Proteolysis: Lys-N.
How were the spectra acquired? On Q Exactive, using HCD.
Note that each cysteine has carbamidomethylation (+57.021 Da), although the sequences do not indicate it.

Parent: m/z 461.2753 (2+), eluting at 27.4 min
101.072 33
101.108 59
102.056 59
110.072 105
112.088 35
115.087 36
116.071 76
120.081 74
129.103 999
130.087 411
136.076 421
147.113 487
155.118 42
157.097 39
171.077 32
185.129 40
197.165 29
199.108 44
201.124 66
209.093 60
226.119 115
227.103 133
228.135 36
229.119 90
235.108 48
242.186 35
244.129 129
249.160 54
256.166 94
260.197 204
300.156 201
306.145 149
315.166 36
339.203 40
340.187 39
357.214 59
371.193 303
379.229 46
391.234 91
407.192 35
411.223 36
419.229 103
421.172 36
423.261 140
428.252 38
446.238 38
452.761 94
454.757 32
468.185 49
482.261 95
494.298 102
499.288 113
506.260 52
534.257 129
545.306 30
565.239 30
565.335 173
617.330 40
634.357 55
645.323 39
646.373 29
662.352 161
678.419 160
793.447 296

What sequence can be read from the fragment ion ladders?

The neutral mass of the precursor (m/z 461.2753, 2+) is 920.536 Da.

The y ladder begins at 19.018 (water plus a proton) and is read from the C-terminus:
y1 147.113: +128.095 = K
y2 260.197: +113.084 = L/I
y3 423.261: +163.064 = Y
y4 494.298: +71.037 = A
y5 565.335: +71.037 = A
y6 678.419: +113.084 = L/I
y7 793.447: +115.028 = D
The whole peptide (MH+) lies 128.10 above the last y ion, matching K

The b series goes from the N-terminus, and its starting value is a proton (1.007):
b2 244.129: +243.122 = a gap that fits D + K, or R + S (order open)
b3 357.214: +113.085 = L/I
b4 428.252: +71.038 = A
b5 499.288: +71.036 = A
b6 662.352: +163.064 = Y
MH+ - H2O - last b ion: 241.18 = a gap that fits K + L/I (order open)

This spectrum was matched to KDIAAYIK, which has a computed mass of 920.533 Da. The ladders do not distinguish L from I.

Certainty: firm
Annotation:
101.108	a1
129.103	y1-H2O
130.087	y1-NH3
136.076	immonium Y
147.113	y1
185.129	int IA
201.124	int DI-CO
226.119	b2-H2O
227.103	b2-NH3
229.119	int DI
235.108	int AY
242.186	y2-H2O
244.129	b2
256.166	int IAA
260.197	y2
300.156	int DIA
306.145	int AAY
339.203	b3-H2O
340.187	b3-NH3
357.214	b3
371.193	int DIAA
411.223	b4-NH3
419.229	int IAAY
423.261	y3
428.252	b4
452.761	prec-NH3²⁺
482.261	b5-NH3
494.298	y4
499.288	b5
565.335	y5
634.357	a6
645.323	b6-NH3
662.352	b6
678.419	y6
793.447	y7